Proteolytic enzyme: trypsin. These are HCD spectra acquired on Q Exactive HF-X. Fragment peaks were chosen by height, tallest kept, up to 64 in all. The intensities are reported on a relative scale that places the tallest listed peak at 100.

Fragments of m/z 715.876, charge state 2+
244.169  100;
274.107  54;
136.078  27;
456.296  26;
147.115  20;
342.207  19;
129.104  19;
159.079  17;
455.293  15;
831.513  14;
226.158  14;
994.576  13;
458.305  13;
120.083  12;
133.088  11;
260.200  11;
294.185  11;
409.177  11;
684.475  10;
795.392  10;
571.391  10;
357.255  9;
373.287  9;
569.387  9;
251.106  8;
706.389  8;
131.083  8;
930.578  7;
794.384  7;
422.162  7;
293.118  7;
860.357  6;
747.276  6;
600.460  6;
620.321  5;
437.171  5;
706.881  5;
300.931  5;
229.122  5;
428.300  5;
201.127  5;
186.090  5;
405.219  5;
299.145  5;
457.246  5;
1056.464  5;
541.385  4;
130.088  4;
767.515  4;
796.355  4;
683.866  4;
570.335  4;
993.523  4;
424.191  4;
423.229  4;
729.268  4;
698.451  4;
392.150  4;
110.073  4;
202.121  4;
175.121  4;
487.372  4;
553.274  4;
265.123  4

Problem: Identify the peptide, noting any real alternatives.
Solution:
1. TGDYYM[Oxidation]IITIPK: 0.99

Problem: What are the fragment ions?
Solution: 147.115 = y1 +K | 244.169 = y2 +P | 357.255 = y3 +I | 458.305 = y4 +T | 571.391 = y5 +I | 684.475 = y6 +I | 831.513 = y7 +M[Oxidation] | 994.576 = y8 +Y | 159.079 = b2 +TG | 274.107 = b3 +D | 437.171 = b4 +Y | 747.276 = b6 +YM[Oxidation] | 860.357 = b7 +I | 129.104 = y1-H2O | 130.088 = y1-NH3 | 226.158 = y2-H2O | 767.515 = y7-CH4SO | 930.578 = y8-CH4SO | 729.268 = b6-H2O | 131.083 = a2 | 409.177 = a4 | 136.078 = Y immonium

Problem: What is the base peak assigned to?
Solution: Ion: y2. m/z: 244.169. Corresponds to the last 2 residues (PK), charge 1+.

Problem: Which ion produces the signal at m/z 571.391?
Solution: The signal at m/z 571.391 corresponds to y5, namely the last 5 residues (ITIPK), charge 1+.

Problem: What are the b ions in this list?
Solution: b2, b3, b4, b6 and b7.

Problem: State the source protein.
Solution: DUF3533 domain-containing protein (CNY62_10270, A0A291C051, Brochothrix thermosphacta), residues 101 to 112 (not unique: other genes encoding it, 1).